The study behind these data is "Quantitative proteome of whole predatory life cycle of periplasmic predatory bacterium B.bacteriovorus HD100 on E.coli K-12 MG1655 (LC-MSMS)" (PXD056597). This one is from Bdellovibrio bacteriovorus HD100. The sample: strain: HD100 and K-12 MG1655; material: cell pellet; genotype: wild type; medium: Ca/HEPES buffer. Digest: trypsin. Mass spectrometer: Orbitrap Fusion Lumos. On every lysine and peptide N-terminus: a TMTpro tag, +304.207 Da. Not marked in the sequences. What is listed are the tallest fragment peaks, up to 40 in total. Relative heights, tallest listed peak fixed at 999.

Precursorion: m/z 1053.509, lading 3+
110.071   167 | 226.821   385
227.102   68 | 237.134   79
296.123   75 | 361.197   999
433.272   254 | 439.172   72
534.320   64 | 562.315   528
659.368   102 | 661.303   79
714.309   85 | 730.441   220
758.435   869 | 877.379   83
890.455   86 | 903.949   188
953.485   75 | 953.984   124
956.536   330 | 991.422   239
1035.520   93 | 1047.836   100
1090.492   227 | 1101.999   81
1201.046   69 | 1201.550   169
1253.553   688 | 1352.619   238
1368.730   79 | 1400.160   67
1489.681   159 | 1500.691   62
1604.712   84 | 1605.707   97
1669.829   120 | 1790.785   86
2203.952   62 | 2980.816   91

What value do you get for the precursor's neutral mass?
It is 3157.505 Da, since (m/z − 1.00728) × 3 gives that value.

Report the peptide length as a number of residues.
A total of 24 residues.

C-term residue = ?
Arginine (R).

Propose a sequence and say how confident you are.
QEPVPTPESVWDHVYVNSENADWR
Chance of being right: 99%

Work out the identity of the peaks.
m/z 361.197: y2+
m/z 661.303: y5+
m/z 877.379: y7+
m/z 991.422: y8+
m/z 1090.492: y9+
m/z 1253.553: y10+
m/z 1352.619: y11+
m/z 1489.681: y12+
m/z 1604.712: y13+
m/z 1790.785: y14+
m/z 1101.999: y18++
m/z 1201.046: y20++
m/z 433.272: b1+
m/z 562.315: b2+
m/z 659.368: b3+
m/z 758.435: b4+
m/z 956.536: b6+
m/z 1368.730: b10+
m/z 1669.829: b12+
m/z 903.949: b13++
m/z 953.485: b14++
m/z 534.320: a2+
m/z 730.441: a4+
m/z 1047.836: precursor-NH3+++
m/z 227.102: internal-EP
m/z 237.134: internal-HV
m/z 439.172: internal-WDH
m/z 714.309: internal-PESVWD
m/z 110.071: Imm-H
m/z 953.984: b14++ iso1
m/z 1201.550: y20++ iso1
m/z 1605.707: y13+ iso1